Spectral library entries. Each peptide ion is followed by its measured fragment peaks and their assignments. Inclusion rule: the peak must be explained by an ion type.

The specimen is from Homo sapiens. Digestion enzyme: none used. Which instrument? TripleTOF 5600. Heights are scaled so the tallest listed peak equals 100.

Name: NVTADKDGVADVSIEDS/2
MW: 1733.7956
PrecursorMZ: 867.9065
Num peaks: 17
186.13 54 a2
214.12 86 b2
297.15 22 b3-H2O
315.17 25 b3
330.17 24 internal-SIE
332.11 26 y3-H2O
368.19 19 b4-H2O
445.19 29 y4-H2O
550.23 20 y5
744.34 17 b7
900.44 45 b9
971.48 35 b10
1086.50 100 b11
1185.57 49 b12
1254.60 81 b13-H2O
1272.60 30 b13
1385.68 19 b14
Posterior probability: 99%